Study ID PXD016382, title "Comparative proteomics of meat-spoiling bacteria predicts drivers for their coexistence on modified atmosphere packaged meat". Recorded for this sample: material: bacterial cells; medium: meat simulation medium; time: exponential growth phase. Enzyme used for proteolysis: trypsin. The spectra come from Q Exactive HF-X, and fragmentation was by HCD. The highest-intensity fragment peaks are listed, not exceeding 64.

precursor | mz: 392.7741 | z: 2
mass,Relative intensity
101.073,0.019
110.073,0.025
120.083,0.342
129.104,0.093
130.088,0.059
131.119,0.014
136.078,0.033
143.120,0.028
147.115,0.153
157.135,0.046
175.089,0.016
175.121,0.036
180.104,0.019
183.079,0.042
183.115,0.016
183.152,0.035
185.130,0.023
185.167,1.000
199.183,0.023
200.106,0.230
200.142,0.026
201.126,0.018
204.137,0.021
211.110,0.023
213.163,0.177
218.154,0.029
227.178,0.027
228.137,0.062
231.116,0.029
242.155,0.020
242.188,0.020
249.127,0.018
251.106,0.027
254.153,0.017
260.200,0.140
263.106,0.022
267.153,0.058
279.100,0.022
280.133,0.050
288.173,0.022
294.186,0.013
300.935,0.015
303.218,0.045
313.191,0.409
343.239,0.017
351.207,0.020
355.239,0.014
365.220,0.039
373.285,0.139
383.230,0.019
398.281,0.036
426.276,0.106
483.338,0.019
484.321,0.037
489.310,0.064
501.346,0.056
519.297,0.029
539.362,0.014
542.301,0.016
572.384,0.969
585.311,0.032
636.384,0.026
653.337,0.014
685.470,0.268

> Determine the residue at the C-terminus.
Lysine (K).

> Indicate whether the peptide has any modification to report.
No modification to report.

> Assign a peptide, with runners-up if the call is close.
VIAQLLK [confident, 99%]

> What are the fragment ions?
101.073 immonium Q, 129.104 y1-18, 130.088 y1-17, 147.115 y1, 157.135 internal-IA-28, 185.130 internal-IA, 185.167 a2, 199.183 internal-LL-28, 200.106 internal-AQ, 213.163 b2, 227.178 internal-LL, 242.155 internal-QL, 242.188 y2-18, 260.200 y2, 313.191 internal-IAQ, 343.239 y6^2, 355.239 internal-QLL, 373.285 y3, 426.276 internal-IAQL, 483.338 y4-18, 484.321 y4-17, 501.346 y4, 572.384 y5, 685.470 y6